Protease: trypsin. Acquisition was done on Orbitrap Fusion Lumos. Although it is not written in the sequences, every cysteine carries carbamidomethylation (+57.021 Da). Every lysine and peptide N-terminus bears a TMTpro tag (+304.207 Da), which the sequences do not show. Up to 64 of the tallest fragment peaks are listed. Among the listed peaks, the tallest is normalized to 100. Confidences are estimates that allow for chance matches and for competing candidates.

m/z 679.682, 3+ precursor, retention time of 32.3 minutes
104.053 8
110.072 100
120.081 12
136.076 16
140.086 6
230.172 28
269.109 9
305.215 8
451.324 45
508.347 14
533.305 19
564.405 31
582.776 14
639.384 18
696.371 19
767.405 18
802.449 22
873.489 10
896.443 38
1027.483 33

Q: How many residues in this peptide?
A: Its length is 12 residues.

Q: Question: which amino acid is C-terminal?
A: K (lysine).

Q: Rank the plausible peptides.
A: NNYAEMHAYMGK (99%)

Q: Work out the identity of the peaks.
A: 451.324 y(1) | 508.347 y(2) | 639.384 y(3) | 802.449 y(4) | 873.489 y(5) | 533.305 b(2) | 696.371 b(3) | 767.405 b(4) | 896.443 b(5) | 1027.483 b(6) | 582.776 b(7)(2+) | 269.109 int MH | 104.053 imm M | 110.072 imm H | 136.076 imm Y | 305.215 cleaved tag